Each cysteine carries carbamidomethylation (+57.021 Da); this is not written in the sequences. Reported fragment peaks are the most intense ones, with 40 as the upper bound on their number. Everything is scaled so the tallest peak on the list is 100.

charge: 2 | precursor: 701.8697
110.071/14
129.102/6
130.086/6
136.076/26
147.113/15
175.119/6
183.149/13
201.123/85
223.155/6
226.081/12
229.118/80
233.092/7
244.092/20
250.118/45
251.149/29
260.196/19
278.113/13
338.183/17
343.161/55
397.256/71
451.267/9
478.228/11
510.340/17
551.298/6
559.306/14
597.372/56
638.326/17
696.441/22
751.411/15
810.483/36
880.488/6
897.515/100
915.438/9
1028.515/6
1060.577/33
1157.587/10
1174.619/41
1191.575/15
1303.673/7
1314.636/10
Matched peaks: 147.113 y1 +K, 260.196 y2 +L, 397.256 y3 +H, 510.340 y4 +I, 597.372 y5 +S, 696.441 y6 +V, 810.483 y7 +N, 897.515 y8 +S, 1060.577 y9 +Y, 1174.619 y10 +N, 1303.673 y11 +E, 229.118 b2 +VE, 343.161 b3 +N, 129.102 y1-H2O, 130.086 y1-NH3, 880.488 y8-NH3, 1157.587 y10-NH3, 201.123 a2, 223.155 IH-CO internal, 226.081 EN-H2O internal, 244.092 EN internal, 250.118 NY-CO internal, 251.149 IH internal, 278.113 NY internal, 338.183 SIH internal, 451.267 SIHL internal, 110.071 Imm-H, 136.076 Imm-Y
Sequences that fit:
1. VENYSNVSIHLK - 99%
Elemental formula: C62H99N17O20; Precursor neutral mass: 1401.725 Da

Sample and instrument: Sample details: run type: standard. The spectra were recorded with HCD fragmentation. No biological sample was used; the peptides were synthesised.